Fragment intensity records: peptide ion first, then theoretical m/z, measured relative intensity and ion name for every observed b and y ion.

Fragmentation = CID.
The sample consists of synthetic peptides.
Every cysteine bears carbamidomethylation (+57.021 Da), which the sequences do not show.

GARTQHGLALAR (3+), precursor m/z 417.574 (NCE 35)
mz 354.680; height 999; annotation b7^2+
mz 600.383; height 863; annotation y6
mz 430.277; height 651; annotation y4
mz 326.170; height 526; annotation b6^2+
mz 543.361; height 356; annotation y5
mz 411.222; height 310; annotation b8^2+
mz 514.273; height 202; annotation b5
mz 359.240; height 194; annotation y3
mz 369.224; height 187; annotation y7^2+
mz 446.741; height 174; annotation b9^2+
mz 503.283; height 91; annotation b10^2+
mz 538.802; height 76; annotation b11^2+
mz 175.119; height 59; annotation y1
mz 651.332; height 53; annotation b6
mz 246.156; height 45; annotation y2
mz 561.828; height 24; annotation y10^2+
mz 708.354; height 23; annotation b7
mz 737.442; height 21; annotation y7
mz 483.778; height 19; annotation y9^2+
mz 386.215; height 19; annotation b4
mz 143.087; height 17; annotation b3^2+
mz 285.167; height 14; annotation b3
mz 433.254; height 10; annotation y8^2+
mz 129.066; height 9; annotation b2
mz 257.640; height 8; annotation b5^2+
mz 215.642; height 7; annotation y4^2+
mz 597.347; height 5; annotation y11^2+
mz 300.695; height 4; annotation y6^2+
mz 272.184; height 3; annotation y5^2+
mz 892.475; height 2; annotation b9
mz 821.438; height 2; annotation b8
mz 180.124; height 1; annotation y3^2+
mz 865.500; height 1; annotation y8

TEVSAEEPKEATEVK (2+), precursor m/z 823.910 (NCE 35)
mz 901.499; height 999; annotation y8
mz 708.864; height 785; annotation y13^2+
mz 659.330; height 492; annotation y12^2+
mz 1030.542; height 380; annotation y9
mz 1159.584; height 362; annotation y10
mz 1317.653; height 263; annotation y12
mz 1401.638; height 229; annotation b13
mz 1230.621; height 190; annotation y11
mz 547.309; height 120; annotation y5
mz 1171.548; height 109; annotation b11
mz 615.814; height 100; annotation y11^2+
mz 746.320; height 99; annotation b7
mz 676.351; height 98; annotation y6
mz 1500.706; height 93; annotation b14
mz 1100.511; height 89; annotation b10
mz 773.386; height 69; annotation y14^2+
mz 1416.722; height 66; annotation y13
mz 701.323; height 58; annotation b13^2+
mz 246.181; height 56; annotation y2
mz 417.198; height 55; annotation b4
mz 330.166; height 53; annotation b3
mz 617.278; height 50; annotation b6
mz 476.271; height 46; annotation y4
mz 804.446; height 45; annotation y7
mz 1272.595; height 26; annotation b12
mz 488.235; height 25; annotation b5
mz 750.857; height 23; annotation b14^2+
mz 580.296; height 18; annotation y10^2+
mz 586.278; height 15; annotation b11^2+
mz 375.224; height 14; annotation y3
mz 231.098; height 11; annotation b2
mz 636.801; height 11; annotation b12^2+
mz 971.468; height 10; annotation b9
mz 843.373; height 9; annotation b8
mz 451.253; height 7; annotation y8^2+
mz 486.238; height 5; annotation b9^2+

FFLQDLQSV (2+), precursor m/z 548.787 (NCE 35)
mz 892.456; height 999; annotation b7
mz 536.287; height 855; annotation b4
mz 764.398; height 455; annotation b6
mz 561.288; height 332; annotation y5
mz 205.118; height 299; annotation y2
mz 333.177; height 265; annotation y3
mz 689.346; height 219; annotation y6
mz 651.314; height 197; annotation b5
mz 446.261; height 187; annotation y4
mz 979.488; height 178; annotation b8
mz 408.228; height 172; annotation b3
mz 295.144; height 140; annotation b2
mz 802.430; height 31; annotation y7
mz 949.499; height 13; annotation y8

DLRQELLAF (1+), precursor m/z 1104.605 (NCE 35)
mz 989.578; height 999; annotation y8
mz 939.526; height 115; annotation b8
mz 642.321; height 59; annotation b5
mz 868.489; height 46; annotation b7
mz 876.494; height 35; annotation y7
mz 755.405; height 33; annotation b6
mz 385.219; height 18; annotation b3
mz 513.278; height 12; annotation b4
mz 720.393; height 10; annotation y6
mz 350.207; height 2; annotation y3
mz 463.292; height 2; annotation y4
mz 592.334; height 2; annotation y5